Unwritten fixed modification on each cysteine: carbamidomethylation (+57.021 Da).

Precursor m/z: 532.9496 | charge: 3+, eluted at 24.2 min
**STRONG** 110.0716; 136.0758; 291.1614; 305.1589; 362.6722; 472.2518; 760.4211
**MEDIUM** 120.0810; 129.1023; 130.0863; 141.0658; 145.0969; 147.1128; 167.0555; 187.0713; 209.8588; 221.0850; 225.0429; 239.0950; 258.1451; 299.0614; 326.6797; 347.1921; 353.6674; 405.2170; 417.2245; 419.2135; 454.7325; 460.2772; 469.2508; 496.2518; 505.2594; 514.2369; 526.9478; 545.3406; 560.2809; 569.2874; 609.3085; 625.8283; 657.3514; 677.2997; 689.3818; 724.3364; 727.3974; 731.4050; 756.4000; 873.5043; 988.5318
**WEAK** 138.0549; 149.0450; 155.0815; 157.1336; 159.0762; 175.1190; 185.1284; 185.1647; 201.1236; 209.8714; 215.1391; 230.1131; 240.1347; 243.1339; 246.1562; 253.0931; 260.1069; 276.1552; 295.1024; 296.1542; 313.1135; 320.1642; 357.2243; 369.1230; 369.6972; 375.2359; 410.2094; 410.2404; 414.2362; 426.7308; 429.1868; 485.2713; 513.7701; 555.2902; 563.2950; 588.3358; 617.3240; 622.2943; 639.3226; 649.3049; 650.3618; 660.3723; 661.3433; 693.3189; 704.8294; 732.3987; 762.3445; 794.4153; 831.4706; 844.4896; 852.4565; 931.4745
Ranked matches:
1) RVTN[+0.9840]HDLATQLAEK	98%
Calculated monoisotopic mass: 1595.8267 Da
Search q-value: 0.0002
Observed mass: 1595.827 Da
Order taken from the database: R1-T3
Assigned peaks: 147.1128 [y1]; 276.1552 [y2]; 347.1921 [y3]; 460.2772 [y4]; 588.3358 [y5]; 689.3818 [y6]; 760.4211 [y7]; 873.5043 [y8]; 988.5318 [y9]; 563.2950 [y10 2+]; 357.2243 [b3]; 472.2518 [b4]; 609.3085 [b5]; 305.1589 [b5 2+]; 724.3364 [b6]; 362.6722 [b6 2+]; 419.2135 [b7 2+]; 454.7325 [b8 2+]; 505.2594 [b9 2+]; 569.2874 [b10 2+]; 625.8283 [b11 2+]; 661.3433 [b12 2+]; 129.1023 [y1-H2O]; 130.0863 [y1-NH3]; 258.1451 [y2-H2O]; 120.0810 [b2-NH3 2+]; 296.1542 [b5-H2O 2+]; 353.6674 [b6-H2O 2+]; 410.2094 [b7-H2O 2+]; 496.2518 [b9-H2O 2+]; 560.2809 [b10-H2O 2+]; 526.9478 [parent-H2O 3+]; 157.1336 [internal-LA-CO]; 185.1284 [internal-LA]; 201.1236 [internal-VT]; 230.1131 [internal-TQ]; 253.0931 [internal-N[+0.9840]H]; 414.2362 [internal-LATQ]; 110.0716 [immonium H]

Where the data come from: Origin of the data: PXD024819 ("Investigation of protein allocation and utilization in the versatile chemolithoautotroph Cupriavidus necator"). Taxon: Cupriavidus necator H16. Sample details: strain: H16 (DSM 428); genome: GCA_000009285.2; material: whole cells; setting: chemostat steady state; medium: minimal medium, ammonium limitation (fructose carbon source); dilution rate: 0.20 per hour. The protease used was trypsin. Acquisition: HCD on Q Exactive HF.